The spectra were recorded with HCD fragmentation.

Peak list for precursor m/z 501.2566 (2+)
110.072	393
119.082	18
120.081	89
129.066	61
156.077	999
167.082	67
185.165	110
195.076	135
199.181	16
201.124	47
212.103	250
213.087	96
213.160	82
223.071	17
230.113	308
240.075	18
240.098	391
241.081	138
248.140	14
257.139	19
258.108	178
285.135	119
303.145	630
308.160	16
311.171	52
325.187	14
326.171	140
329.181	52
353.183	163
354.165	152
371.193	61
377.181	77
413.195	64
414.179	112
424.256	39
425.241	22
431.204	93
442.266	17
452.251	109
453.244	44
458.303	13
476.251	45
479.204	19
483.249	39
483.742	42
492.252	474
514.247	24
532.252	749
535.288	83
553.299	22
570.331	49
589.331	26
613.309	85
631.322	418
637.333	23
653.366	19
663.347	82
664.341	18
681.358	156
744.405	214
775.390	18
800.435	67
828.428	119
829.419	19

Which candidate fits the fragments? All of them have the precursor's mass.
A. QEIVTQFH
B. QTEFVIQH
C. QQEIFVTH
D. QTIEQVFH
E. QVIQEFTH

Option A, QEIVTQFH.

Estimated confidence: 99%
Labelled peaks: 156.077 is y1, 303.145 is y2, 431.204 is y3, 532.252 is y4, 631.322 is y5, 744.405 is y6, 258.108 is b2, 371.193 is b3, 285.135 is y2-18, 413.195 is y3-18, 414.179 is y3-17, 613.309 is y5-18, 240.098 is b2-18, 241.081 is b2-17, 353.183 is b3-18, 354.165 is b3-17, 452.251 is b4-18, 553.299 is b5-18, 681.358 is b6-18, 828.428 is b7-18, 230.113 is a2, 492.252 is parent-18^2, 185.165 is int. IV-28, 201.124 is int. VT, 213.160 is int. IV, 311.171 is int. VTQ-18, 329.181 is int. VTQ, 377.181 is int. TQF, 442.266 is int. IVTQ, 476.251 is int. VTQF, 110.072 is imm. H, 120.081 is imm. F